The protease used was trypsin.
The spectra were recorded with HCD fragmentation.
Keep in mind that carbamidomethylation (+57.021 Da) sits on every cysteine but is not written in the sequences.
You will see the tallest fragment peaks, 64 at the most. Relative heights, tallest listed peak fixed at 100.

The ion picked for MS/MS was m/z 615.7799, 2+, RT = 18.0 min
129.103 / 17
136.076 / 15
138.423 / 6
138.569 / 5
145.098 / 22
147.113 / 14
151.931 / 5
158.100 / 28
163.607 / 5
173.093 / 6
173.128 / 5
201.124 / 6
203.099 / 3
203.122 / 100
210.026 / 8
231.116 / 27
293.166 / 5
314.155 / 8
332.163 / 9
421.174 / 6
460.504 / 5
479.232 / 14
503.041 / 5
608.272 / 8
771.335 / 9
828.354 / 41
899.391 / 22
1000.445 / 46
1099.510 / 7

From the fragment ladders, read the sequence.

The precursor m/z of 615.7799 at charge 2+ translates to a neutral mass of 1229.545 Da.

The y-ion series, read from the C-terminus, with a start of 19.018 (water plus a proton):
y1 147.113: +128.095 = K
y ion 479.232: +332.119 = an unread stretch
y ion 608.272: +129.040 = E
y ion 771.335: +163.063 = Y
y ion 828.354: +57.019 = G
y ion 899.391: +71.037 = A
y ion 1000.445: +101.054 = T
y ion 1099.510: +99.065 = V
Taking the last y ion from MH+ leaves 131.04 = M

Here is the b series, read from the N-terminus and starting from a proton (1.007):
b2 231.116: +230.109 = a mass that would fit E + T, or M + V
b3 332.163: +101.047 = T

So far the sequence reads MVTAGYE(332.119 Da)K, with masses in place of the unread parts.

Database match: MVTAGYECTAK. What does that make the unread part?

332.119 = C(cam)TA (calculated 332.115)
Total: 1229.542 Da calculated, 1229.545 Da from the precursor.

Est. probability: 99%
Assigned peaks:
- y1-H2O, 129.103
- Y immonium, 136.076
- int(TA-CO), 145.098
- y1, 147.113
- int(TA), 173.093
- y2-NH3, 201.124
- a2, 203.122
- b2, 231.116
- b3-H2O, 314.155
- b3, 332.163
- int(AGYE), 421.174
- y4, 479.232
- y5, 608.272
- y6, 771.335
- y7, 828.354
- y8, 899.391
- y9, 1000.445
- y10, 1099.510